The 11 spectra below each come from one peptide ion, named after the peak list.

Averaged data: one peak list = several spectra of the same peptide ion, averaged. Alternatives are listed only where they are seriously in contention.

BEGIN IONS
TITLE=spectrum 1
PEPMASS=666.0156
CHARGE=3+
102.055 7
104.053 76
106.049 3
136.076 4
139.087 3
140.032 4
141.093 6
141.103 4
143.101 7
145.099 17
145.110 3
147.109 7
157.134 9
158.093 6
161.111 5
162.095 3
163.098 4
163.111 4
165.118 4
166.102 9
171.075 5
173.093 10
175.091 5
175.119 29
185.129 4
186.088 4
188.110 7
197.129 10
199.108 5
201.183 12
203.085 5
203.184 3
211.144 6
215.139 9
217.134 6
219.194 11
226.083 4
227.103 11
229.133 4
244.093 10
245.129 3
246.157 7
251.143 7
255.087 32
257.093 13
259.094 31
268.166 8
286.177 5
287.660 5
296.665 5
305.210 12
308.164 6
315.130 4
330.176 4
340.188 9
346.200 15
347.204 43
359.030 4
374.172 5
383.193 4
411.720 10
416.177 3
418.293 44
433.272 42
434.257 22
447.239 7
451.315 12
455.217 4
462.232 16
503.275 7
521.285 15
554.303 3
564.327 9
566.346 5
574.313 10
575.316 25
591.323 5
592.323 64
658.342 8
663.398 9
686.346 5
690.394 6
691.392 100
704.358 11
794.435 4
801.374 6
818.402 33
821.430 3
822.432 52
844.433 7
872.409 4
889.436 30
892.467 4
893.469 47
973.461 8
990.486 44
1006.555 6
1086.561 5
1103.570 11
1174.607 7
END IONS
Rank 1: [+304.2054]-ESAVMAITANELDTAR
Confidence in the match: very strong
Peak assignments: 102.06 = immonium E, 104.05 = immonium M, 145.10 = int TA-CO, 157.13 = int AI-CO, 158.09 = y1-NH3, 173.09 = int TA, 175.09 = int MA-CO, 175.12 = y1, 185.13 = int AI, 186.09 = int AN, 197.13 = int IT-H2O, 203.09 = int MA, 215.14 = int IT, 226.08 = int NE-H2O, 229.13 = y2-NH3, 244.09 = int NE, 246.16 = y2, 268.17 = int AIT-H2O, 286.18 = int AIT, 305.21 = tag ion, 315.13 = int ANE, 330.18 = y3-NH3, 347.20 = y3, 416.18 = int TANE, 434.26 = b1, 462.23 = y4, 503.28 = b2-H2O, 521.29 = b2, 564.33 = a3, 574.31 = b3-H2O, 575.32 = y5, 592.32 = b3, 663.40 = a4, 686.35 = y6-H2O, 691.39 = b4, 704.36 = y6, 794.44 = a5, 801.37 = y7-NH3, 818.40 = y7, 822.43 = b5, 872.41 = y8-NH3, 889.44 = y8, 893.47 = b6, 973.46 = y9-NH3, 990.49 = y9, 1006.56 = b7, 1103.57 = y10, 1174.61 = y11

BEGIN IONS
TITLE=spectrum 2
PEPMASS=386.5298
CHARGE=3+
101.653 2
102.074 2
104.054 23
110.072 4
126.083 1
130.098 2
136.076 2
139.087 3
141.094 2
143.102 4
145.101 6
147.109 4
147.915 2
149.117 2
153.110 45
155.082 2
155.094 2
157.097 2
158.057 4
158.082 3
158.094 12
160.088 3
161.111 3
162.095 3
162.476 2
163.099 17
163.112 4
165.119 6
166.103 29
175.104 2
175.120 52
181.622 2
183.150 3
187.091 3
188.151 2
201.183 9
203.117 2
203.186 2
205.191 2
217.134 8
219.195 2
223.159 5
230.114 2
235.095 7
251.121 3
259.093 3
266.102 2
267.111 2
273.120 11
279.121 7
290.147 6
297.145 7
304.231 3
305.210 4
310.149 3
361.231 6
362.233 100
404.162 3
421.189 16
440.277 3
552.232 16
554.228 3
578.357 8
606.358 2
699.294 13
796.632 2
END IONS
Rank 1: [+304.2054]-GPFMMDR
Confidence in the match: very strong
Peak assignments: 104.05 = immonium M, 158.09 = y1-NH3, 175.12 = y1, 251.12 = int FM-CO, 273.12 = y2-NH3, 279.12 = int FM, 290.15 = y2, 305.21 = tag ion, 362.23 = b1, 404.16 = y3-NH3, 421.19 = y3, 552.23 = y4, 578.36 = a3, 606.36 = b3, 699.29 = y5

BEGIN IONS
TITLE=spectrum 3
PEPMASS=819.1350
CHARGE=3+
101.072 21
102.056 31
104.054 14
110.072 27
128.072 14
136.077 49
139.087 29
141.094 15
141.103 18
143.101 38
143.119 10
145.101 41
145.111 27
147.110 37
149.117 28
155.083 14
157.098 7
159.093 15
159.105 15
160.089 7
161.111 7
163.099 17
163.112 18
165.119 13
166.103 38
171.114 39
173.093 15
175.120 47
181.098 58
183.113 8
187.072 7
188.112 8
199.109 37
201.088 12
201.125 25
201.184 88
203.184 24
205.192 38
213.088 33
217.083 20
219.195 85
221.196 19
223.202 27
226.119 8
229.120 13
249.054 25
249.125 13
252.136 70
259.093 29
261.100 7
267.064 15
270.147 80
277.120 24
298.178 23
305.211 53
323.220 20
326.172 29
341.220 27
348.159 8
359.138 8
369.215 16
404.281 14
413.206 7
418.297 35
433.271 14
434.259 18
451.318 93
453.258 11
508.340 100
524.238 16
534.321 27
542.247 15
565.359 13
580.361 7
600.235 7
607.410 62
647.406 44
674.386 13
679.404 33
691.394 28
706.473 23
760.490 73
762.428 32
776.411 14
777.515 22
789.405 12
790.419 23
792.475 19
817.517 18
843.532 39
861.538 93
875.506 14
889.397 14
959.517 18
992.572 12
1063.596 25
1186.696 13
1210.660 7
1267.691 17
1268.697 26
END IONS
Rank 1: [+304.2054]-GATLLTPN[+0.9840]LSEFEAVVGK[+304.2054]
Confidence in the match: very strong
Peak assignments: 102.06 = immonium E, 305.21 = tag ion, 326.17 = int PN[+0.9840]L, 348.16 = int FEA, 413.21 = int PN[+0.9840]LS, 433.27 = b2, 451.32 = y1, 508.34 = y2, 534.32 = b3, 542.25 = int PN[+0.9840]LSE, 607.41 = y3, 647.41 = b4, 706.47 = y4, 760.49 = b5, 777.52 = y5, 843.53 = b6-H2O, 861.54 = b6, 1186.70 = b9

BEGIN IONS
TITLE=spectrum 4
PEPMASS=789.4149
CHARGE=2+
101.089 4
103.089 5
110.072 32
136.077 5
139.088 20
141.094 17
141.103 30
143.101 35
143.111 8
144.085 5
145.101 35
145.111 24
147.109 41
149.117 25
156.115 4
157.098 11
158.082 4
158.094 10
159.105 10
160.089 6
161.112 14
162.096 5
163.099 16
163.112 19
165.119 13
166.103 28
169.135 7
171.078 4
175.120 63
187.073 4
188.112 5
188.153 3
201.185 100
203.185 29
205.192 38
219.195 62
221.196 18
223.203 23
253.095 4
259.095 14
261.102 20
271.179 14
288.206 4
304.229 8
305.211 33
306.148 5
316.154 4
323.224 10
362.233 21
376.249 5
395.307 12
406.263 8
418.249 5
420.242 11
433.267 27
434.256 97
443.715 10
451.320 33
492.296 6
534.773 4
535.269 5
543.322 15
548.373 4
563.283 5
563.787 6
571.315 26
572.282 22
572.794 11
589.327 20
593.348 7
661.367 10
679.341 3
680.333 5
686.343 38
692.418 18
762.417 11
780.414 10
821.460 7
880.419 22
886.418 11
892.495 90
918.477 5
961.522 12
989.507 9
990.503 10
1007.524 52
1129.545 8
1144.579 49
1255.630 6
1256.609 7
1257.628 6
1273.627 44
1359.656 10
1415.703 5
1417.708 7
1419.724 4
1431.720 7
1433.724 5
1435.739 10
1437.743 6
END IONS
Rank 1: [+304.2054]-EHN[+0.9840]AEVTGFIR
Confidence in the match: very strong
Peak assignments: 110.07 = immonium H, 158.09 = y1-NH3, 175.12 = y1, 271.18 = y2-NH3, 288.21 = y2, 305.21 = tag ion, 306.15 = int TGF, 406.26 = a1, 418.25 = y3-NH3, 434.26 = b1, 443.72 = b5++, 492.30 = y4, 534.77 = b7-H2O++, 535.27 = b7-NH3++, 543.32 = a2, 563.28 = b8-H2O++, 563.79 = b8-NH3++, 571.32 = b2, 572.28 = b8++, 572.79 = y10++, 593.35 = y5, 686.34 = b3, 692.42 = y6, 780.41 = precursor-H2O++, 821.46 = y7, 886.42 = b5, 892.50 = y8, 989.51 = y9-H2O, 990.50 = y9-NH3, 1007.52 = y9, 1144.58 = y10, 1273.63 = b9-NH3

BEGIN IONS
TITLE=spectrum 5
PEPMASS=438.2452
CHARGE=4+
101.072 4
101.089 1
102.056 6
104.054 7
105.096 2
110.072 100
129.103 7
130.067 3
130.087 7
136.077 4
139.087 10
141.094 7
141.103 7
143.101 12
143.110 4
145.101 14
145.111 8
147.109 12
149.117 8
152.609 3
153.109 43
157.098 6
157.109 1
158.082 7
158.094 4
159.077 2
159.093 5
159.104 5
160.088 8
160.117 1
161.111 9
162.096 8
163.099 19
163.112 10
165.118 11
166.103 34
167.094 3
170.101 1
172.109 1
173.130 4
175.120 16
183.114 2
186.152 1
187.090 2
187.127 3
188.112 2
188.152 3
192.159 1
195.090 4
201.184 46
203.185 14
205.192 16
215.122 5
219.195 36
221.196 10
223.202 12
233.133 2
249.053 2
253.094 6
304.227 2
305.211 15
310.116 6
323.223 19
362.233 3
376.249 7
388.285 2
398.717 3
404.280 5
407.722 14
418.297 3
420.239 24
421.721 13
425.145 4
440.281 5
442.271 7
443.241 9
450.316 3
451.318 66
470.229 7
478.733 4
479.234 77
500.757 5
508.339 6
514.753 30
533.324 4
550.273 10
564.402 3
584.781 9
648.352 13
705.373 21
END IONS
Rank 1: [+304.2054]-DIDGHDAASIK[+304.2054]
Confidence in the match: very strong
Peak assignments: 110.07 = immonium H, 305.21 = tag ion, 310.12 = int DGH, 420.24 = b1, 421.72 = b5++, 425.15 = int DGHD, 451.32 = y1, 470.23 = b6-H2O++, 479.23 = b6++, 514.75 = b7++, 533.32 = b2, 550.27 = b8++, 564.40 = y2, 584.78 = b9-H2O++, 648.35 = b3, 705.37 = b4

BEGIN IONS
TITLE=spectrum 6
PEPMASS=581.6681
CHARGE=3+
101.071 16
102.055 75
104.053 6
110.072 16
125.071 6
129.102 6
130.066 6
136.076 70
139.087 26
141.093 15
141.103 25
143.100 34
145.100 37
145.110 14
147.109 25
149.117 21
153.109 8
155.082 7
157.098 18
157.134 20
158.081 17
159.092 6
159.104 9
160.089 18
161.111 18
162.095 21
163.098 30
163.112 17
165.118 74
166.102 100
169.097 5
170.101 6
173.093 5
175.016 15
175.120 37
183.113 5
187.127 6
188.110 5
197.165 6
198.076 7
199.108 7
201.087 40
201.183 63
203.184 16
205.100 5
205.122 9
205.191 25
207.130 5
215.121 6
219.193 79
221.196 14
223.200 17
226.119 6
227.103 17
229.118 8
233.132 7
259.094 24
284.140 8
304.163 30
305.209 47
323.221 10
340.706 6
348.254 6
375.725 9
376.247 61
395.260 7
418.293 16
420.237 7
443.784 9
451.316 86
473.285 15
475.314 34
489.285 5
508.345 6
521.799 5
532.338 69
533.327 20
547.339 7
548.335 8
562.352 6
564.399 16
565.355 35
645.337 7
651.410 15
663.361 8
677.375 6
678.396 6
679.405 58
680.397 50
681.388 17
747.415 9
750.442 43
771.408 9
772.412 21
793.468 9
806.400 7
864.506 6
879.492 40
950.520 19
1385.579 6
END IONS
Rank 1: [+304.2054]-AVGFAEALN[+0.9840]NK[+304.2054]
Confidence in the match: strong
Peak assignments: 102.06 = immonium E, 304.16 = int VGF, 305.21 = tag ion, 348.25 = a1, 376.25 = b1, 451.32 = y1, 475.31 = b2, 532.34 = b3, 548.34 = y2-NH3, 565.36 = y2, 651.41 = a4, 663.36 = y3-NH3, 679.41 = b4, 680.40 = b4 M+1, 750.44 = b5, 793.47 = y4, 864.51 = y5, 879.49 = b6, 950.52 = b7

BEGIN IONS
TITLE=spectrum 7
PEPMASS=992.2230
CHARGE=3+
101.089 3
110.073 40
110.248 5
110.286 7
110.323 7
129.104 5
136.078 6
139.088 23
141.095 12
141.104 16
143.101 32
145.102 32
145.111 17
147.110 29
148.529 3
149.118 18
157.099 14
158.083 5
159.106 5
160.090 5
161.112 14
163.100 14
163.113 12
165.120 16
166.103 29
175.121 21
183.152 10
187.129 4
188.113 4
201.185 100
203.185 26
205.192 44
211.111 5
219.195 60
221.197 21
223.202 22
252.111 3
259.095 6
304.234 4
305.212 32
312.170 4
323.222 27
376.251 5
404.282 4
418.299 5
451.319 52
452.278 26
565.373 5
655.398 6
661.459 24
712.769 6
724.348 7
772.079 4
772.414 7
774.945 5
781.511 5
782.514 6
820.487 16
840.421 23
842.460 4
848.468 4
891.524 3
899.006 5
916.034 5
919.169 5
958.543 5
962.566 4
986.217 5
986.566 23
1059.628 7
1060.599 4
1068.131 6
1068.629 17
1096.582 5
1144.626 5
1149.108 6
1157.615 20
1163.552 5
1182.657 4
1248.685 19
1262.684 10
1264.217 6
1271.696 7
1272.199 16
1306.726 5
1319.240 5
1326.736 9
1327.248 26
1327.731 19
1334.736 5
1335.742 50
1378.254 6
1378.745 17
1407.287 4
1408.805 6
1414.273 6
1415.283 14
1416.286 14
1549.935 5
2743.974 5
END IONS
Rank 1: [+304.2054]-FIC[+57.0215]DRPLEVRPVEFHNPLK[+304.2054]
Confidence in the match: strong
Peak assignments: 110.07 = immonium H, 305.21 = tag ion, 451.32 = y1, 452.28 = b1, 565.37 = b2, 661.46 = y3, 724.35 = int PVEFHN, 820.49 = y11++, 840.42 = b4, 958.54 = b13++, 986.22 = precursor-H2O+++, 986.57 = precursor-NH3+++, 1059.63 = y6, 1068.13 = y15++, 1149.11 = b16-NH3++, 1157.62 = b16++, 1262.68 = b18++, 1335.74 = b8

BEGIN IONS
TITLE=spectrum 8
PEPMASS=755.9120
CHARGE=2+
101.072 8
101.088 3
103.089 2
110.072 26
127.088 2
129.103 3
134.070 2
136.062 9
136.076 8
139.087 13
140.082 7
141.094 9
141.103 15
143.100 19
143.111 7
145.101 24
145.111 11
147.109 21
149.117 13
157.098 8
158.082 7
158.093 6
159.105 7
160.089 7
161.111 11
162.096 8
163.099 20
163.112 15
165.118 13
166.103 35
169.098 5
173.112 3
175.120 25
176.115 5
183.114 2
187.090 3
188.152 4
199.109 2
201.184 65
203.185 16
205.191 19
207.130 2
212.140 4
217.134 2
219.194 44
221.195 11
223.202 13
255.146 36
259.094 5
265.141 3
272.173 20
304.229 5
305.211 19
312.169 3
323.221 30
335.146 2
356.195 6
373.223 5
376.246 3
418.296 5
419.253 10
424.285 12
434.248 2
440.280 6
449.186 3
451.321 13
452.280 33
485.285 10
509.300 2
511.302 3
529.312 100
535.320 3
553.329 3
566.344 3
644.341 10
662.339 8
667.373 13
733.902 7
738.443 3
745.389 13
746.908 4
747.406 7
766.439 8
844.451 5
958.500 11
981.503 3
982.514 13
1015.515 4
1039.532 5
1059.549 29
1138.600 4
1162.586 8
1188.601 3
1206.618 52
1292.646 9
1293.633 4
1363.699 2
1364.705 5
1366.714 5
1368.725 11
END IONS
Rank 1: [+304.2054]-FTNVTN[+0.9840]GVTPR
Confidence in the match: very strong
Peak assignments: 158.09 = y1-NH3, 175.12 = y1, 255.15 = y2-NH3, 272.17 = y2, 305.21 = tag ion, 356.20 = y3-NH3, 373.22 = y3, 424.29 = a1, 452.28 = b1, 511.30 = y5-H2O, 529.31 = y5, 535.32 = b2-H2O, 553.33 = b2, 644.34 = y6, 667.37 = b3, 738.44 = a4, 745.39 = y7, 746.91 = precursor-H2O++, 747.41 = precursor-NH3++, 766.44 = b4, 844.45 = y8, 958.50 = y9, 982.51 = b6, 1039.53 = b7, 1059.55 = y10, 1138.60 = b8

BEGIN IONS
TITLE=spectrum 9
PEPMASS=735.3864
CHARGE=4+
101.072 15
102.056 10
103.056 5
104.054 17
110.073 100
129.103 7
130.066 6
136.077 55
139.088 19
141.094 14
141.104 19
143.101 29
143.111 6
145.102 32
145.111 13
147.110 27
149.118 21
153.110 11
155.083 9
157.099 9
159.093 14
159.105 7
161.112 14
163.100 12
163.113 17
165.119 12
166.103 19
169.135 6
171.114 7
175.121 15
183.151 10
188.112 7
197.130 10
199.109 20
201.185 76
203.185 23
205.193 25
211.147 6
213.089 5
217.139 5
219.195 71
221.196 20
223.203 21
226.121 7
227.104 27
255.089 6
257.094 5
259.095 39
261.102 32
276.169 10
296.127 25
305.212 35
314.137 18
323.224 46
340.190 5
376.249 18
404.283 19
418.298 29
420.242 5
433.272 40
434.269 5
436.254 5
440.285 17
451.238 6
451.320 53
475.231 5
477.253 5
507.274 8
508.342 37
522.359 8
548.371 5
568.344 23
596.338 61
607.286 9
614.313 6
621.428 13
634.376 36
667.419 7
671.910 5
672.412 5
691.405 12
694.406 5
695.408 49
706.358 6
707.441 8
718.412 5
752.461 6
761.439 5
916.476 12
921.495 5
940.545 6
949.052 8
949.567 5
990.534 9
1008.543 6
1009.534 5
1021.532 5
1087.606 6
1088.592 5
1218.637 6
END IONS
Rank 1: [+304.2054]-AGYVPESVPLEHHMFGMMLGK[+304.2054]
Confidence in the match: very strong
Peak assignments: 102.06 = immonium E, 104.05 = immonium M, 110.07 = immonium H, 136.08 = immonium Y, 296.13 = int PES-H2O, 305.21 = tag ion, 314.14 = int PES, 340.19 = int PLE, 376.25 = b1, 433.27 = b2, 434.27 = b2 M+1, 451.32 = y1, 477.25 = int PLEH, 508.34 = y2, 568.34 = a3, 596.34 = b3, 614.31 = int PLEHH, 621.43 = y3, 667.42 = a4, 695.41 = b4, 752.46 = y4, 916.48 = y13++, 921.50 = b6, 940.55 = y6, 990.53 = b7-H2O, 1008.54 = b7, 1009.53 = y15++, 1087.61 = y7, 1088.59 = y7 M+1, 1218.64 = y8

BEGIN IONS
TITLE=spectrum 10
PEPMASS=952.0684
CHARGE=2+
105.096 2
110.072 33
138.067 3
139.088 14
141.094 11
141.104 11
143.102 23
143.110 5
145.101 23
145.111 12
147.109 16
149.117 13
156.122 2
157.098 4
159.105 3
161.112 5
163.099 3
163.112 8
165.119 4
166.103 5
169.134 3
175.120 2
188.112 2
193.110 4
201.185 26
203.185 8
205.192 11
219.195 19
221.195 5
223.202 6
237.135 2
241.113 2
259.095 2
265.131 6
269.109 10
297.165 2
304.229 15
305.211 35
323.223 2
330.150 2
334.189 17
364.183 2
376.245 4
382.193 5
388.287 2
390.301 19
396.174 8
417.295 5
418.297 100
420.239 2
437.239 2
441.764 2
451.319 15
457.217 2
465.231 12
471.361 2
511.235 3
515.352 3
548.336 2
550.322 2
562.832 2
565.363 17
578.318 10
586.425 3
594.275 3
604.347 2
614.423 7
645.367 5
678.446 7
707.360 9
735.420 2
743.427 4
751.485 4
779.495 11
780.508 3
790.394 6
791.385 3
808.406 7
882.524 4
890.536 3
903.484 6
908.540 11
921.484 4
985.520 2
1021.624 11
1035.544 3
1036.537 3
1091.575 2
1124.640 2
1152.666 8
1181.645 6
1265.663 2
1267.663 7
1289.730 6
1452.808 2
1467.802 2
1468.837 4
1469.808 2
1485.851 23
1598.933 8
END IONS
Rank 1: [+304.2054]-IPVHMIETINK[+304.2054]
Confidence in the match: very strong
Peak assignments: 110.07 = immonium H, 305.21 = tag ion, 334.19 = int PVH, 382.19 = int HMI, 390.30 = a1, 418.30 = b1, 441.76 = b5++, 451.32 = y1, 465.23 = int PVHM, 511.24 = int HMIE, 515.35 = b2, 548.34 = y2-NH3, 562.83 = b7++, 565.36 = y2, 578.32 = int PVHMI, 586.43 = a3, 604.35 = b8-H2O++, 614.42 = b3, 645.37 = y8++, 678.45 = y3, 707.36 = int PVHMIE, 743.43 = y10++, 751.49 = b4, 779.50 = y4, 780.51 = y4 M+1, 882.52 = b5, 890.54 = y5-H2O, 908.54 = y5, 1021.62 = y6, 1124.64 = b7, 1152.67 = y7, 1289.73 = y8, 1452.81 = b10, 1468.84 = y10-NH3, 1485.85 = y10

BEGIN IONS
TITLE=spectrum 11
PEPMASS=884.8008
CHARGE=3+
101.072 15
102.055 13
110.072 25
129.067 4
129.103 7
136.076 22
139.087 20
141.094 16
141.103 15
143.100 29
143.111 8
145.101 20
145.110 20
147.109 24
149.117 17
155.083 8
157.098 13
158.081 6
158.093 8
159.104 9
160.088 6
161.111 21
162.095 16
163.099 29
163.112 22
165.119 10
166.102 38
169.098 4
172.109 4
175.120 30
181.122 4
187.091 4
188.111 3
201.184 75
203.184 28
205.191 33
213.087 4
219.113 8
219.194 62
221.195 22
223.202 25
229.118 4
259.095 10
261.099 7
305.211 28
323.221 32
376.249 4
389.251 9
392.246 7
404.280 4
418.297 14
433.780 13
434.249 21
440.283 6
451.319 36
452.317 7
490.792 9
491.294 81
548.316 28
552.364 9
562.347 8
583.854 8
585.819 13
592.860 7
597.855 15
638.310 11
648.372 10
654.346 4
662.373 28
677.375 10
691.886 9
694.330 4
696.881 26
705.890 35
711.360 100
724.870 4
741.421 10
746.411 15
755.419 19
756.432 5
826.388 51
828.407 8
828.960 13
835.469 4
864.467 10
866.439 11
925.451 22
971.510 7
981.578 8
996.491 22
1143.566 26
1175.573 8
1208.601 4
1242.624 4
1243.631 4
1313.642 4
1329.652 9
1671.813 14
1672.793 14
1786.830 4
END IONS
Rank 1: [+304.2054]-EK[+304.2054]N[+0.9840]NVESVFAVN[+0.9840]GFGFAGR
Confidence in the match: very strong
Peak assignments: 102.06 = immonium E, 158.09 = y1-NH3, 175.12 = y1, 305.21 = tag ion, 433.78 = b2++, 434.25 = b1, 491.29 = b3++, 548.32 = b4++, 597.86 = b5++, 654.35 = y6, 662.37 = b6++, 694.33 = y7-NH3, 696.88 = b7-H2O++, 705.89 = b7++, 711.36 = y7, 746.41 = b8-H2O++, 755.42 = b8++, 826.39 = y8, 828.96 = b9++, 864.47 = b10++, 925.45 = y9, 971.51 = b12++, 981.58 = b3, 996.49 = y10, 1143.57 = y11, 1242.62 = y12, 1243.63 = y12 M+1, 1329.65 = y13, 1671.81 = y16, 1672.79 = y16 M+1, 1786.83 = y17

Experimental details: Biological source: Escherichia coli. MS2 fragmentation method: HCD.